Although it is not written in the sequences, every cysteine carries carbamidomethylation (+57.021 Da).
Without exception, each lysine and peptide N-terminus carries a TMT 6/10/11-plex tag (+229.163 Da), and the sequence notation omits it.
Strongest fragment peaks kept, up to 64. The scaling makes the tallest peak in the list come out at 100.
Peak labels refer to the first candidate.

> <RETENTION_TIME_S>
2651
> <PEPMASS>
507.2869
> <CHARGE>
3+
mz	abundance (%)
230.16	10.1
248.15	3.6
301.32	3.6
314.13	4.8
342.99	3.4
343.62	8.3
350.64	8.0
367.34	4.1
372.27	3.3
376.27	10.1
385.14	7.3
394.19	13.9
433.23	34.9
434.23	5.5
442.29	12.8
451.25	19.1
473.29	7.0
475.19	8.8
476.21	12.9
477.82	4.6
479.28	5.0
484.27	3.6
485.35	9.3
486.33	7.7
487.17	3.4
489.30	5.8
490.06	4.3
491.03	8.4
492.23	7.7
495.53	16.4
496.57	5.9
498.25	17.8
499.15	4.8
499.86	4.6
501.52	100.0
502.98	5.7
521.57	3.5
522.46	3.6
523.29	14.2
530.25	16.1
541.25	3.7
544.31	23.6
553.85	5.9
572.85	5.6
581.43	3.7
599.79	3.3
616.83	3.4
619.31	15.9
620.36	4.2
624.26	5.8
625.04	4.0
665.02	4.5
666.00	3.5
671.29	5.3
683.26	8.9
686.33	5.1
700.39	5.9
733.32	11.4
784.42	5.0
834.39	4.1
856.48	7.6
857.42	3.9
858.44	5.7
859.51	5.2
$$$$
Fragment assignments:
  376.27 y1
  433.23 y2
  619.31 y3
  733.32 y4
  367.34 y4++
  834.39 y5
  523.29 b3
  686.33 b4
  343.62 b4++
  394.19 b5++
  451.25 b6++
  544.31 b7++
  572.85 b8++
  442.29 b6-H2O++
  501.52 precursor-H2O+++
  434.23 y2 M+1
  620.36 y3 M+1
Suggested sequence: GVHYTNWGK, probability 99%
PTMs: only the fixed ones
Chemical formula: C65[13C]8H108N16[15N]2O17
Theoretical neutral mass: 1518.8349 Da
Mass error: +2.6 ppm
Explained intensity: 50%
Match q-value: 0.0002
Species: Homo sapiens
Precursor neutral mass: 1518.839 Da
Order taken from the database: G1-H3

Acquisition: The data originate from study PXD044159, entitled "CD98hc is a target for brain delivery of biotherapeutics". Sampled organism(s): Homo sapiens. Cleaved with trypsin. Recorded with CID fragmentation (instrument: Orbitrap Fusion). Low-resolution MS/MS; allow 0.5 m/z on fragment masses.